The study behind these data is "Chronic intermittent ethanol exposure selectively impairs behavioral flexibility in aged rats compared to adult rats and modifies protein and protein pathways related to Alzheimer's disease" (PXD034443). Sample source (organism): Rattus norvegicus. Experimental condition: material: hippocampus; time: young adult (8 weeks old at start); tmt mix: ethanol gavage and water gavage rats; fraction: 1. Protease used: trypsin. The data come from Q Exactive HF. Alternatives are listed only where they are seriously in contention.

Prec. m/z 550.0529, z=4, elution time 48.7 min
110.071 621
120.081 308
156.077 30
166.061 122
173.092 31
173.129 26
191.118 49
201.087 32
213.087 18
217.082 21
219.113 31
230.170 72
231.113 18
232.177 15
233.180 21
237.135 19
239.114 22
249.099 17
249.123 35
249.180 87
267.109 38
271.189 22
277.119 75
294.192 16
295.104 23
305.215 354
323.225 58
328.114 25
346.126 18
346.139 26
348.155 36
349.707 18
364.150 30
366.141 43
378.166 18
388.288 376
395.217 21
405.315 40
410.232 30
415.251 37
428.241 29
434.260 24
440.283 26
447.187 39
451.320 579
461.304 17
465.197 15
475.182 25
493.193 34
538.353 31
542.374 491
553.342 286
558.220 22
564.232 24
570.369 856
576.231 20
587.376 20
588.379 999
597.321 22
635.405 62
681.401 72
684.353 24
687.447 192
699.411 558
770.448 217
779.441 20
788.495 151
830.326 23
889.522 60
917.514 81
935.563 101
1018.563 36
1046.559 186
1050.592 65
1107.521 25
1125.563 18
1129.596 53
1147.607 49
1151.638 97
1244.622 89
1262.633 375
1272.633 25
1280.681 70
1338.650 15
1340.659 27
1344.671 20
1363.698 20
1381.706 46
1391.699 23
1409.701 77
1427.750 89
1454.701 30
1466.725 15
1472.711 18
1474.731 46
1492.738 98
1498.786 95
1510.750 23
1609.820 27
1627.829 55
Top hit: K[TMTpro]HEAFETDFTVHK[TMTpro] [0.80]; or [TMTpro]-KHEAFETDFTVHK[TMTpro] [0.20]
Neutral mass: 2196.182 Da
Annotation under the best match: 451.320 [y1] | 588.379 [y2] | 687.447 [y3] | 788.495 [y4] | 935.563 [y5] | 1050.592 [y6] | 1151.638 [y7] | 1280.681 [y8] | 1427.750 [y9] | 1498.786 [y10] | 1627.829 [y11] | 570.369 [b2] | 699.411 [b3] | 770.448 [b4] | 917.514 [b5] | 1046.559 [b6] | 1147.607 [b7] | 1262.633 [b8] | 1409.701 [b9] | 1510.750 [b10] | 1609.820 [b11] | 553.342 [b2-17] | 681.401 [b3-18] | 1129.596 [b7-18] | 1244.622 [b8-18] | 1391.699 [b9-18] | 1492.738 [b10-18] | 405.315 [a1] | 542.374 [a2] | 889.522 [a5] | 1018.563 [a6] | 1381.706 [a9] | 173.092 [int. EA-28] | 191.118 [int. AF-28] | 201.087 [int. EA] | 217.082 [int. TD] | 219.113 [int. AF] | 231.113 [int. FT-18] | 237.135 [int. VH] | 239.114 [int. HE-28] | 249.099 [int. HE-18] | 249.123 [int. FT] | 267.109 [int. HE] | 277.119 [int. FE] | 328.114 [int. ETD-18] | 346.126 [int. ETD] | 346.139 [int. TDF-18] | 348.155 [int. EAF] | 364.150 [int. TDF] | 378.166 [int. FET] | 465.197 [int. TDFT] | 493.193 [int. FETD] | 110.071 [H immonium] | 120.081 [F immonium] | 305.215 [tag ion]